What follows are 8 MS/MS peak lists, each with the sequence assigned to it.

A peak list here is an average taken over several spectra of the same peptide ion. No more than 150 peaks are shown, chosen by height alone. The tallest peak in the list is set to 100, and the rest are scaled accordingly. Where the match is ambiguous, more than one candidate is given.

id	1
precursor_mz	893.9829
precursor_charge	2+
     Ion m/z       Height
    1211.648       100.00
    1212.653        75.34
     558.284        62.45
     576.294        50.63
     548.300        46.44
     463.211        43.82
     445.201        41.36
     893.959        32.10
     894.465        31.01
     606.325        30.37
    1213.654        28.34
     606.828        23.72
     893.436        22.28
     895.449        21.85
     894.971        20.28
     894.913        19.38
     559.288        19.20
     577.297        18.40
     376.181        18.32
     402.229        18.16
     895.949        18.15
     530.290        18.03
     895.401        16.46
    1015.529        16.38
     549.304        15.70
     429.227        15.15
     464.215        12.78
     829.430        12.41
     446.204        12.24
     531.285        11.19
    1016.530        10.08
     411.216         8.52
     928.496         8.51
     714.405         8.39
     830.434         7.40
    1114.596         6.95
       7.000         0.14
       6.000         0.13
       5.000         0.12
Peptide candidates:
* LFDSIPVSVDAQLPSAK (high)
Peak labels: y12 (1211.65); y12 isotope (1212.65); b5-18 (558.28); b5 (576.29); a5 (548.30); b4 (463.21); b4-18 (445.20); precursor^2+ (893.96); precursor^2+ isotope (894.47); y12^2+ (606.33); y12 2nd isotope (1213.65); y12^2+ isotope (606.83); precursor^2+ 2nd isotope (894.97); b5-18 isotope (559.29); b5 isotope (577.30); b3 (376.18); y4 (402.23); y10 (1015.53); a5 isotope (549.30); b4 isotope (464.22); y8 (829.43); b4-18 isotope (446.20); y10 isotope (1016.53); y9 (928.50); y7 (714.41); y8 isotope (830.43); y11 (1114.60)

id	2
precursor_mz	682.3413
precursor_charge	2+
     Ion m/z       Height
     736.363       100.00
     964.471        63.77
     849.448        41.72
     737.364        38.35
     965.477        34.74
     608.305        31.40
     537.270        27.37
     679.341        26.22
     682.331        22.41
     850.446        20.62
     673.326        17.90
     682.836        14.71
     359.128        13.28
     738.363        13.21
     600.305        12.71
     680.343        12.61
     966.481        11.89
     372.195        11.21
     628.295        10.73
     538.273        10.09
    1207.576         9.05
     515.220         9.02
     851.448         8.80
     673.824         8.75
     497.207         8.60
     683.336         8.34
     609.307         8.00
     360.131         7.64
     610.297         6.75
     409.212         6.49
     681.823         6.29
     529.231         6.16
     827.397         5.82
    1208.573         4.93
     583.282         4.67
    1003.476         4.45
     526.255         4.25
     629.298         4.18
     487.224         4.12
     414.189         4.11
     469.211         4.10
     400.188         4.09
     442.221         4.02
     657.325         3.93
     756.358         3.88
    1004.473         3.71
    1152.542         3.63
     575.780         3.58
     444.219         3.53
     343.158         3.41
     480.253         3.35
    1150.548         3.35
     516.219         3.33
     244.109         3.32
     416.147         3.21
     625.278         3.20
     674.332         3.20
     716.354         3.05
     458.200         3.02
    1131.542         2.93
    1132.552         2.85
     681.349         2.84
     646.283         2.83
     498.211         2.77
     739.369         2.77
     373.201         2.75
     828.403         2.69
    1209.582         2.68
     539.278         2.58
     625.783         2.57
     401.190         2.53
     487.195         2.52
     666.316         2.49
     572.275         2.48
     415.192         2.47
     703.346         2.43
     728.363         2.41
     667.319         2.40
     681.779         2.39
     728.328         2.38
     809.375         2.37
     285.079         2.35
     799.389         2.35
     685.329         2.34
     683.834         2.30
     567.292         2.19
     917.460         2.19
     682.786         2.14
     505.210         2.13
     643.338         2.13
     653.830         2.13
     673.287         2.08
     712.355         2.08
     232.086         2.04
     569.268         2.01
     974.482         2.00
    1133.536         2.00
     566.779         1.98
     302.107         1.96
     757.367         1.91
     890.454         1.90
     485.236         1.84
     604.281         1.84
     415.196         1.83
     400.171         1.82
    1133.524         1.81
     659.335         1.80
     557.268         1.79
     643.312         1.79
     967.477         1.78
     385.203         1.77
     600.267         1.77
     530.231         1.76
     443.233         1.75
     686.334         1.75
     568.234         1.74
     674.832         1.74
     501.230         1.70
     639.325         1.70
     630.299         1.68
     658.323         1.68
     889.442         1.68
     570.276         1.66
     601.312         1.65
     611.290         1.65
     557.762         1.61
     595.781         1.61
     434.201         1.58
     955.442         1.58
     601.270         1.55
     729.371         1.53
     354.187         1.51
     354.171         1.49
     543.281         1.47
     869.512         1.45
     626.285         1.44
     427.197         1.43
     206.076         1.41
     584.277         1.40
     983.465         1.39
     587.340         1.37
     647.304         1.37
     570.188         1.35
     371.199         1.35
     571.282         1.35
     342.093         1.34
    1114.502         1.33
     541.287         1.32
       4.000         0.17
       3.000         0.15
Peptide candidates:
* GVGWDLGAAGAAYR (high)
Peak labels: y8 (736.36); y10 (964.47); y9 (849.45); y8 isotope (737.36); y10 isotope (965.48); y6 (608.31); y5 (537.27); y7 (679.34); precursor^2+ (682.33); y9 isotope (850.45); precursor-18^2+ (673.33); precursor^2+ isotope (682.84); internal GWD (359.13); y8 2nd isotope (738.36); a6 (600.31); y7 isotope (680.34); y10 2nd isotope (966.48); a4 (372.20); b6 (628.30); y5 isotope (538.27); y12 (1207.58); b5 (515.22); y9 2nd isotope (851.45); precursor-18^2+ isotope (673.82); b5-18 (497.21); precursor^2+ 2nd isotope (683.34); y6 isotope (609.31); b6-18 (610.30); y3 (409.21); b9 (827.40); y12 isotope (1208.57); b6 isotope (629.30); a5 (487.22); b4 (400.19); a7 (657.33); b8 (756.36); y11^2+ (575.78); y4 (480.25); y11 (1150.55); b5 isotope (516.22); internal GW (244.11); precursor-18^2+ 2nd isotope (674.33); internal VGWD (458.20); y7 2nd isotope (681.35); b5-18 isotope (498.21); y8 3rd isotope (739.37); a4 isotope (373.20); b9 isotope (828.40); y12 2nd isotope (1209.58); y5 2nd isotope (539.28); internal WDL (415.19); a8 (728.36); b9-18 (809.38); a9 (799.39); b7 (685.33); precursor^2+ 3rd isotope (683.83); y13^2+ (653.83); y11-17 (1133.54); y11-18^2+ (566.78); internal WD (302.11); b8 isotope (757.37); y12^2+ (604.28); y10 3rd isotope (967.48); b7 isotope (686.33); precursor-18^2+ 3rd isotope (674.83); b6 2nd isotope (630.30); a7 isotope (658.32); a6 isotope (601.31); b6-18 isotope (611.29); y12-17^2+ (595.78); b11 (955.44); a8 isotope (729.37)

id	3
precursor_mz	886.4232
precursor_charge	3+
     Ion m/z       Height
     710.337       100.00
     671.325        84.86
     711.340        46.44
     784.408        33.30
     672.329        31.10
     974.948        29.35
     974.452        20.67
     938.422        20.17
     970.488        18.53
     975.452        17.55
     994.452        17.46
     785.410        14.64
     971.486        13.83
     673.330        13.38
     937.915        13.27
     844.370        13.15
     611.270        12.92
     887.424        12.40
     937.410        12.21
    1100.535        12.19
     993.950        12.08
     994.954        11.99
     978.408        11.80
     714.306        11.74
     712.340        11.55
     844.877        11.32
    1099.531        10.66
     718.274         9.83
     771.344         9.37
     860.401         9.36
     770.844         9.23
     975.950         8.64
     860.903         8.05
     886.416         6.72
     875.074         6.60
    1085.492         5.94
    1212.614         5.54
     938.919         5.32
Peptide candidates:
* HSSGEIVPMFN[Deamidated]GSTLEWLPSDQPK (fairly high)
Peak labels: b7 (710.34); y6 (671.33); b7 isotope (711.34); y7 (784.41); y6 isotope (672.33); y17^2+ isotope (974.95); y17^2+ (974.45); b9 (938.42); y8 (970.49); y17^2+ 2nd isotope (975.45); b18^2+ isotope (994.45); y7 isotope (785.41); y8 isotope (971.49); y6 2nd isotope (673.33); b17^2+ isotope (937.92); b16^2+ (844.37); b6 (611.27); b17^2+ (937.41); y9 isotope (1100.54); b18^2+ (993.95); b18^2+ 2nd isotope (994.95); b14-18^2+ (714.31); b7 2nd isotope (712.34); b16^2+ isotope (844.88); y9 (1099.53); b15-18^2+ isotope (771.34); y15^2+ (860.40); b15-18^2+ (770.84); y17^2+ 3rd isotope (975.95); y15^2+ isotope (860.90); precursor^3+ (886.42); b10 (1085.49); y10 (1212.61)

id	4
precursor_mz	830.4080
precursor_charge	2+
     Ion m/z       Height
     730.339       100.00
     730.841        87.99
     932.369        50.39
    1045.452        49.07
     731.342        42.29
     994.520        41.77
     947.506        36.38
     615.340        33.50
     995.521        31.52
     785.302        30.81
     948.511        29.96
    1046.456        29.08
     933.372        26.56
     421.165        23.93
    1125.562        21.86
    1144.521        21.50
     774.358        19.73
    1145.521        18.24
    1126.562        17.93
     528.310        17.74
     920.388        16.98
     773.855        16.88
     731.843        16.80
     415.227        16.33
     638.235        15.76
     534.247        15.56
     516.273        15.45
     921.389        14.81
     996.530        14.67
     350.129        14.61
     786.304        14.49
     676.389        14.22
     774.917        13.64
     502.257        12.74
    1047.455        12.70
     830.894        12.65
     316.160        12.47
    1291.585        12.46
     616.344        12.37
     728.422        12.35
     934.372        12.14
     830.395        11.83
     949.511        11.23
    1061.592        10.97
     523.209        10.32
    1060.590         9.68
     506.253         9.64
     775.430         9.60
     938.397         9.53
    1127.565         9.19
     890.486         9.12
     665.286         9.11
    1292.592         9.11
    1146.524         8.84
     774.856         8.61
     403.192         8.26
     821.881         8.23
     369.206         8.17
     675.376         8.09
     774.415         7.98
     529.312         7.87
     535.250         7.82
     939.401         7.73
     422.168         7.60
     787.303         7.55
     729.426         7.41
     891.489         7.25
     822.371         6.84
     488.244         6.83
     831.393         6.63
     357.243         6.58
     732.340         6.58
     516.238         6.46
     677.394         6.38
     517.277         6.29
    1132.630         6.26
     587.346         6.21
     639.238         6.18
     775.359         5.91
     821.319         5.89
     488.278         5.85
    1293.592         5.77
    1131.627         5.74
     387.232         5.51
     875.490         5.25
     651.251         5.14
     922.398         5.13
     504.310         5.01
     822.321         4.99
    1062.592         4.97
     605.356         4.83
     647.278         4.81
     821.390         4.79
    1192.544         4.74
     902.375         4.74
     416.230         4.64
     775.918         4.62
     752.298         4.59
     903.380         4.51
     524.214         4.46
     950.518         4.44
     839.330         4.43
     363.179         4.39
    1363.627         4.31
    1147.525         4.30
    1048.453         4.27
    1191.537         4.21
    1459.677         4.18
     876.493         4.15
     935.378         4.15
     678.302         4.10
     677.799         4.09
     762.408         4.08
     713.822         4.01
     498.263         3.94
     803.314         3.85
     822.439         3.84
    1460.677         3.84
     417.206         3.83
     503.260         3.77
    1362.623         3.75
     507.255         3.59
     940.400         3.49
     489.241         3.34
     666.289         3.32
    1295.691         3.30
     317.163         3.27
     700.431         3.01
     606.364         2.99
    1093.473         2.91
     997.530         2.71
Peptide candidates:
* ISPAFVLFFDC[Carbamidomethyl]SEK (high)
Peak labels: y12^2+ (730.34); y12^2+ isotope (730.84); y7 (932.37); y8 (1045.45); y12^2+ 2nd isotope (731.34); b6 (615.34); y6 (785.30); y8 isotope (1046.46); y7 isotope (933.37); y9 (1144.52); y13^2+ isotope (774.36); y9 isotope (1145.52); internal PAFVL (528.31); y13^2+ (773.86); y12^2+ 3rd isotope (731.84); internal PAFV (415.23); y5 (638.24); b5 (516.27); y6 isotope (786.30); y8 2nd isotope (1047.46); precursor^2+ isotope (830.89); internal PAF (316.16); y10 (1291.59); b6 isotope (616.34); b7 (728.42); y7 2nd isotope (934.37); precursor^2+ (830.40); y4 (523.21); y10 isotope (1292.59); y9 2nd isotope (1146.52); y13^2+ 2nd isotope (774.86); internal SPAF (403.19); precursor-17^2+ (821.88); b4 (369.21); internal PAFVLF (675.38); internal PAFVL isotope (529.31); y6 2nd isotope (787.30); b7 isotope (729.43); precursor-17^2+ isotope (822.37); precursor^2+ 2nd isotope (831.39); b5 isotope (517.28); a6 (587.35); y5 isotope (639.24); y13^2+ 3rd isotope (775.36); a5 (488.28); y10 2nd isotope (1293.59); b8 (875.49); precursor-18^2+ (821.39); internal PAFV isotope (416.23); y4 isotope (524.21); y3 (363.18); y11 isotope (1363.63); y9 3rd isotope (1147.53); y8 3rd isotope (1048.45); y12 (1459.68); b8 isotope (876.49); y7 3rd isotope (935.38); b5-18 (498.26); y12 isotope (1460.68); y11 (1362.62); internal PAF isotope (317.16); a7 (700.43)

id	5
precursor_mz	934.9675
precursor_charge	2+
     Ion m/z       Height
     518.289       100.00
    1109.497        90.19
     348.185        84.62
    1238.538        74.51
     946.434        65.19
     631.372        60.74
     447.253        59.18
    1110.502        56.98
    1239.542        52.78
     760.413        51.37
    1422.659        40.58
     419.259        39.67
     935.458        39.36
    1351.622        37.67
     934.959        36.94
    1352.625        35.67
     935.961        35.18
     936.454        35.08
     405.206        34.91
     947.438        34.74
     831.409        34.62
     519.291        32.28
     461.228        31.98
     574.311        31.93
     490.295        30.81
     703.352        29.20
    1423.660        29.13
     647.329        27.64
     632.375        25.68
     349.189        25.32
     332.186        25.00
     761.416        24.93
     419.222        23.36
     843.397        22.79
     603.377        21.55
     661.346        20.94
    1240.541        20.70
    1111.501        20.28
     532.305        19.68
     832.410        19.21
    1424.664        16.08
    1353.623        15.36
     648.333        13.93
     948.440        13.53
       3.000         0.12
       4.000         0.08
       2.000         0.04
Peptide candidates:
* LAYVALEYDQELENAK (high)
Peak labels: b5 (518.29); y9 (1109.50); b3 (348.19); y10 (1238.54); y8 (946.43); b6 (631.37); b4 (447.25); y9 isotope (1110.50); y10 isotope (1239.54); b7 (760.41); y12 (1422.66); a4 (419.26); precursor^2+ isotope (935.46); y11 (1351.62); precursor^2+ (934.96); y11 isotope (1352.63); precursor^2+ 2nd isotope (935.96); precursor^2+ 3rd isotope (936.45); internal AYVA (405.21); y8 isotope (947.44); y7 (831.41); b5 isotope (519.29); y4 (461.23); y5 (574.31); a5 (490.30); y6 (703.35); y12 isotope (1423.66); b6 isotope (632.38); b3 isotope (349.19); y3 (332.19); b7 isotope (761.42); a6 (603.38); y10 2nd isotope (1240.54); y9 2nd isotope (1111.50); y7 isotope (832.41); y12 2nd isotope (1424.66); y11 2nd isotope (1353.62); y8 2nd isotope (948.44)

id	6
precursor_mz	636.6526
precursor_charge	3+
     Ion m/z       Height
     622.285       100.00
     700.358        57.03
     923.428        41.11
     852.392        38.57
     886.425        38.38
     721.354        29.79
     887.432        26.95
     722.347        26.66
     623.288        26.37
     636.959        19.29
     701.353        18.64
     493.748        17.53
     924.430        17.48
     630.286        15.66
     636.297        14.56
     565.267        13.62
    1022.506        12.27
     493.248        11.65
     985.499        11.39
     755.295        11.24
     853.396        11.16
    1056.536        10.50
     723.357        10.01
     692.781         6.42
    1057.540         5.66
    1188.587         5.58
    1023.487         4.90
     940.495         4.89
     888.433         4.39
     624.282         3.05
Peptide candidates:
* KQATAAEWVAMVGDFQR (fairly high)
Peak labels: y5 (622.29); b7 (700.36); y8 (923.43); y7 (852.39); b8 (886.43); y6 (721.35); b8 isotope (887.43); y6 isotope (722.35); y5 isotope (623.29); b7 isotope (701.35); y8 isotope (924.43); y4 (565.27); y9 (1022.51); b9^2+ (493.25); b9 (985.50); y7 isotope (853.40); b10 (1056.54); y6 2nd isotope (723.36); b10 isotope (1057.54); b8 2nd isotope (888.43); y5 2nd isotope (624.28)

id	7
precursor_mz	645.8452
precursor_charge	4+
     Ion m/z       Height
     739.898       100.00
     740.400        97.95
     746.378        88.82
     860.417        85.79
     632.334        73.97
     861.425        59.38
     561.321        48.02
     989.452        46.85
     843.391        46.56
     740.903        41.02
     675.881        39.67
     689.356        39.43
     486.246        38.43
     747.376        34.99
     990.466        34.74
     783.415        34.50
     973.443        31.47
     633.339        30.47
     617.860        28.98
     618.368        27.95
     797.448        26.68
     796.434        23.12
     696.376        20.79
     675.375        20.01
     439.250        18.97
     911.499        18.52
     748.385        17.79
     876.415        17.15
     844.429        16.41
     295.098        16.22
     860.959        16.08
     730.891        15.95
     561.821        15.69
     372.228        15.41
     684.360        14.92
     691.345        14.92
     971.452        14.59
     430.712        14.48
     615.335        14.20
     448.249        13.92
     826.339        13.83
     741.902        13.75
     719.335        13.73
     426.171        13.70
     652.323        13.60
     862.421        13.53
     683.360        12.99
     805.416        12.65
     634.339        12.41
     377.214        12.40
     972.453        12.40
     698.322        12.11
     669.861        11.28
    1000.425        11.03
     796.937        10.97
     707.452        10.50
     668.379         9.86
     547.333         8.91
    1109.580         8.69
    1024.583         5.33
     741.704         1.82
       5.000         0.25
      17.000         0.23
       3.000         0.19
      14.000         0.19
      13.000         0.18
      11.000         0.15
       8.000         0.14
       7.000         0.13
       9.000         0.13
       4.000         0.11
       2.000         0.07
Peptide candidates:
* IKEDPSLKPILDEIENGGPSAMVK (high)
Peak labels: b13^2+ (739.90); b13^2+ isotope (740.40); y8 (746.38); y9 (860.42); y6 (632.33); y9 isotope (861.43); b10^2+ (561.32); y10 (989.45); y9-17 (843.39); b13^2+ 2nd isotope (740.90); y7 (689.36); b4 (486.25); y8 isotope (747.38); y10 isotope (990.47); b7 (783.42); y6 isotope (633.34); b11^2+ (617.86); b11^2+ isotope (618.37); b14^2+ (796.43); b12^2+ (675.38); internal PILD (439.25); b8 (911.50); y8 2nd isotope (748.39); b15^2+ (860.96); b13-18^2+ (730.89); b10^2+ isotope (561.82); y10-18 (971.45); y9^2+ (430.71); y4 (448.25); b6-18 (652.32); y9 2nd isotope (862.42); y6 2nd isotope (634.34); y3 (377.21); y10-18 isotope (972.45); b14^2+ isotope (796.94)

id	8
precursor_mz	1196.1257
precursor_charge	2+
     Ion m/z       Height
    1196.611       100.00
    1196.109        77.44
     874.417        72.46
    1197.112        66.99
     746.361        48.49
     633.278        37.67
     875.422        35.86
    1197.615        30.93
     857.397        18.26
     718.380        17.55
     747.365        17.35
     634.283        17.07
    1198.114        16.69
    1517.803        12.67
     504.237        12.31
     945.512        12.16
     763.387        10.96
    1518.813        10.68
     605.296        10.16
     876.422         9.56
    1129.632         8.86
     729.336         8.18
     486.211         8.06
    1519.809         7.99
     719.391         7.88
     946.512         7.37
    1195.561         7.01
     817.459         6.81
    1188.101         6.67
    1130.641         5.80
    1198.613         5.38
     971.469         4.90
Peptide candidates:
* IFNEEIQPQYAIQVLDELTK (high)
Peak labels: precursor^2+ isotope (1196.61); precursor^2+ (1196.11); b7 (874.42); precursor^2+ 2nd isotope (1197.11); b6 (746.36); b5 (633.28); b7 isotope (875.42); precursor^2+ 3rd isotope (1197.62); b7-17 (857.40); y6 (718.38); b6 isotope (747.37); b5 isotope (634.28); y13 (1517.80); b4 (504.24); y8 (945.51); y13 isotope (1518.81); y5 (605.30); b7 2nd isotope (876.42); y10 (1129.63); b6-17 (729.34); internal NEEI (486.21); y13 2nd isotope (1519.81); y6 isotope (719.39); y8 isotope (946.51); y7 (817.46); y10 isotope (1130.64); b8 (971.47)

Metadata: The biological source of the sample is Zea mays. Peptide fragmentation: CID.